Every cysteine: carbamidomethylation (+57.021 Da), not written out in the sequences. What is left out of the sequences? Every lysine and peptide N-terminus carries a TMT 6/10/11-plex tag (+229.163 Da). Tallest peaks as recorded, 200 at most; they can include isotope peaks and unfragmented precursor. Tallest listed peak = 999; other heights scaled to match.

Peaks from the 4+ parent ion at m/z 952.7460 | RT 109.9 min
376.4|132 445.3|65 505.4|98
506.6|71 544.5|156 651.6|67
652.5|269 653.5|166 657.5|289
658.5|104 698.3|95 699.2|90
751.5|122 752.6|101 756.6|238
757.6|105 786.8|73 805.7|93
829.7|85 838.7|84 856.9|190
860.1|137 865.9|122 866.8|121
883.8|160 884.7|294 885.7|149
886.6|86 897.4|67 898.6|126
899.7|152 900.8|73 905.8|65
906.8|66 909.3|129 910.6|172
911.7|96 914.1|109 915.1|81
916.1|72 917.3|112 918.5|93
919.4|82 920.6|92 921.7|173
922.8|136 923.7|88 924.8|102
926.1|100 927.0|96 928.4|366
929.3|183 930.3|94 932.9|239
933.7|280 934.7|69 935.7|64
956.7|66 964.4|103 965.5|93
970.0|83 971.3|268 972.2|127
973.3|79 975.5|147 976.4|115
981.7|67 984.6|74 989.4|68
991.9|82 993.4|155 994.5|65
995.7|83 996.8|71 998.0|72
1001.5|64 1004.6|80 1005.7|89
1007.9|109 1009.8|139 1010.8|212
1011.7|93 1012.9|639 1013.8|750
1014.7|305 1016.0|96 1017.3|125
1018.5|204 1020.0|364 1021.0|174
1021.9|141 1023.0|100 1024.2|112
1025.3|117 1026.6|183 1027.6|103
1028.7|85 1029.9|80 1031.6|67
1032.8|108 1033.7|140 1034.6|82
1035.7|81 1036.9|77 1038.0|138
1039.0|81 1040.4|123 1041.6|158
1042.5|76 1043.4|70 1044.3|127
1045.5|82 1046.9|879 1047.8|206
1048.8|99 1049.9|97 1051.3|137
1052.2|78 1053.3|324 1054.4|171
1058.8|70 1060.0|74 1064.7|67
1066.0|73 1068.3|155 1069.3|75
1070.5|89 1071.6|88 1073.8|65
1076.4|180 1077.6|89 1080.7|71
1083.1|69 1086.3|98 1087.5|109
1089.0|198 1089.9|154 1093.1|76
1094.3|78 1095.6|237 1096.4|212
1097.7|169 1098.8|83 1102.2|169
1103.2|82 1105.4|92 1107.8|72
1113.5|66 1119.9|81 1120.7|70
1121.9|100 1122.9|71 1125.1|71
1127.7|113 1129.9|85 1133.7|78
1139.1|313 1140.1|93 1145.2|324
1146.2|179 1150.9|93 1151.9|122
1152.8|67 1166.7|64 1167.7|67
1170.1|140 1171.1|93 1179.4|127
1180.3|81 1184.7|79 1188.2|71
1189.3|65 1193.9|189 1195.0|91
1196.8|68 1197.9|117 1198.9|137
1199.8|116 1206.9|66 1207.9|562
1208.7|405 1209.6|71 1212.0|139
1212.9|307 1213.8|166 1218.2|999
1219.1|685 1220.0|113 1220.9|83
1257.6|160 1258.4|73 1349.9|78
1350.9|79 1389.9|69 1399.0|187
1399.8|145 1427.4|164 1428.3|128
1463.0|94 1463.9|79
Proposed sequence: AGSVLVQAGPWVGYEQANCKGEQFVFEK, carrying a sodium ion in place of a proton (+21.982 Da) at an undetermined site
Posterior probability: 90%
Annotation: 376.4 y_1 | 505.4 y_2 | 652.5 y_3 | 751.5 y_4 | 898.6 y_5 | 1212.9 y_8 | 1097.7 y_14(2+) | 1179.4 y_15(2+) | 1207.9 y_16(2+) | 1399.0 y_19(2+) | 1427.4 y_20(2+) | 1463.0 y_21(2+) | 445.3 b_3 | 544.5 b_4 | 657.5 b_5 | 756.6 b_6 | 884.7 b_7 | 883.8 b_15(2+) | 1040.4 b_18(2+) | 995.7 b_9-NH3 | 658.5 b_5 M+1 | 757.6 b_6 M+1 | 885.7 b_7 M+1 | 1213.8 y_8 M+1

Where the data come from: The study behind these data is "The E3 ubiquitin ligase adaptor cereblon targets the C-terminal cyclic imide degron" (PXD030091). The study's record names Homo sapiens and Bos taurus. The study maps C-terminal cyclic imide post-translational modifications in proteins and tests whether the E3 ligase adaptor cereblon recognises them as degrons. Proteomes of tissues (red blood cells, bovine lens) and human cell lines were profiled by TMT-labelled quantitative proteomics to see how cereblon regulates these modifications globally. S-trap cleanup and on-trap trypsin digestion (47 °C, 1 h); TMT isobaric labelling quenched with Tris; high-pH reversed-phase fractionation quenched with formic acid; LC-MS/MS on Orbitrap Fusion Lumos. Experimental condition: material: eye lens; extract: tryptic peptides, high-pH reversed-phase fraction; fraction: 4. Digestion of the proteins employed trypsin. Spectra were recorded on Orbitrap Fusion Lumos using CID fragmentation. Fragment m/z values are accurate only to about 0.5.